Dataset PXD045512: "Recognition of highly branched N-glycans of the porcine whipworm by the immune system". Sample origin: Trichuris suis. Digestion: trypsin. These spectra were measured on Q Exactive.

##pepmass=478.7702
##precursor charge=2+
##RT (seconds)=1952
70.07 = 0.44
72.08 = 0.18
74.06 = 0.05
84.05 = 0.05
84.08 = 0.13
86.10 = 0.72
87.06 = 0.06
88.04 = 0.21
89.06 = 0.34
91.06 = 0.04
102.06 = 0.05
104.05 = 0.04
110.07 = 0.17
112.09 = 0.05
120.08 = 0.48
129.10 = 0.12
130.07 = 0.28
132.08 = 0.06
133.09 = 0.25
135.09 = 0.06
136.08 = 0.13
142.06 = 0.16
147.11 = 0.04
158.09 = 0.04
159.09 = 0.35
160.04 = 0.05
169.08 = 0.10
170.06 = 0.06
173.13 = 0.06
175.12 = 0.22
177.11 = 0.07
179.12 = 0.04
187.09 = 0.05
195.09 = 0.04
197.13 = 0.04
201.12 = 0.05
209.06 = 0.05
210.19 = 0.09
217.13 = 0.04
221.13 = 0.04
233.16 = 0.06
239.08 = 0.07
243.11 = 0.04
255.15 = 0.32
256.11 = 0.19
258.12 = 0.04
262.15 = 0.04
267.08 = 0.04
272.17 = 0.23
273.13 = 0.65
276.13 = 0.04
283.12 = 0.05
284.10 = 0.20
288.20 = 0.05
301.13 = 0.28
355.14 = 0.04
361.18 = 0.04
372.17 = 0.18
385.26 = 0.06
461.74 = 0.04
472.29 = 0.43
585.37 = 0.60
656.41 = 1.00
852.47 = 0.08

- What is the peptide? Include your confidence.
  NWALSIPR, confident, 99%

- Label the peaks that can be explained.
  656.41 -> y6, 86.10 -> immonium L/I, 273.13 -> a2, 585.37 -> y5, 70.07 -> immonium P, 472.29 -> y4, 159.09 -> immonium W, 255.15 -> y2-NH3, 301.13 -> b2, 272.17 -> y2, 175.12 -> y1, 284.10 -> b2-NH3, 372.17 -> b3, 385.26 -> y3, 87.06 -> a1, 173.13 -> internal LS-CO, 283.12 -> b2-H2O, 112.09 -> immonium R-NH3, 201.12 -> internal LS, 258.12 -> internal WA, 355.14 -> b3-NH3, 158.09 -> y1-NH3

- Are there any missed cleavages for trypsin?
  No missed sites.

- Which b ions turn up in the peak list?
  b2 and b3.